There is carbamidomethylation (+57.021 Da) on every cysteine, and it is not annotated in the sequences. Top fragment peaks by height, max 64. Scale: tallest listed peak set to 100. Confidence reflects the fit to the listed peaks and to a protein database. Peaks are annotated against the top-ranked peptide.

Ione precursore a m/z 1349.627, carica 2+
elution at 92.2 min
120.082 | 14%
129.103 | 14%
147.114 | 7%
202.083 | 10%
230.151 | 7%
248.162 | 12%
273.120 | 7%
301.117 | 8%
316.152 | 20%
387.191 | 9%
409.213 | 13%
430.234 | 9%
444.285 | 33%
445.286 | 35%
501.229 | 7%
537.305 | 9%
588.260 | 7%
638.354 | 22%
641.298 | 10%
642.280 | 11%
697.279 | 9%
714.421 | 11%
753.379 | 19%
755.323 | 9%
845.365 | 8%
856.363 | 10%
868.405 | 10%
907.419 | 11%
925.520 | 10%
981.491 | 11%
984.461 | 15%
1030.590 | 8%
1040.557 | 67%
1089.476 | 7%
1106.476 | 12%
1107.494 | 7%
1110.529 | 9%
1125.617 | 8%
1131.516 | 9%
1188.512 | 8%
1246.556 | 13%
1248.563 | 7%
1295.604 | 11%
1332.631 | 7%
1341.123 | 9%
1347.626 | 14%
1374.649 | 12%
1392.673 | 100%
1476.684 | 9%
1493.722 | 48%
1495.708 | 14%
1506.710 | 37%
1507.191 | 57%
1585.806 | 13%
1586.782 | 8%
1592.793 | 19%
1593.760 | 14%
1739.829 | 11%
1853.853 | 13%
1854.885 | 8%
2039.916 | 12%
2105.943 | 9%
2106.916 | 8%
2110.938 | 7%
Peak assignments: y12 at 1392.673, y13 at 1493.722, y5 at 638.354, b3 at 316.152, y14 at 1592.793, y6 at 753.379, immonium F at 120.082, y1-H2O at 129.103, y3 at 409.213, y18 at 2039.916, b11 at 1106.476, y12-H2O at 1374.649, y8 at 981.491, b7-NH3 at 642.280, y15 at 1739.829, y11 at 1295.604, b7-H2O at 641.298, y7 at 868.405, NS internal at 202.083, y9 at 1110.529, precursor-NH3++ at 1341.123, b4 at 387.191, y13-NH3 at 1476.684, y4 at 537.305, b9 at 845.365, GEN internal at 301.117, b12-NH3 at 1188.512, y1 at 147.114, ANS internal at 273.120, TK internal at 230.151, b5 at 501.229, b6 at 588.260
Rank 1: SDIANSAGENFVTPGQELDDTKFDK (confidence 90%)
Modifications: none
Calculated monoisotopic mass: 2697.2406 Da
Intensity explained: 49%
Bond coverage: 19 of 24
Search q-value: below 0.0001
Protein match: Mitochondrial 54S ribosomal protein MRPL50 (CAALFM_C207030CA, A0A1D8PHU0)
Taxon: Candida albicans
Measured neutral mass: 2697.239 Da
Order taken from the database: S1-I3, G8-E9, G15-Q16, F23-D24

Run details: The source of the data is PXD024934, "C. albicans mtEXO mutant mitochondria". Origin (species): Candida albicans. Digestion: trypsin. Fragmentation by HCD; spectra measured on LTQ Orbitrap Elite.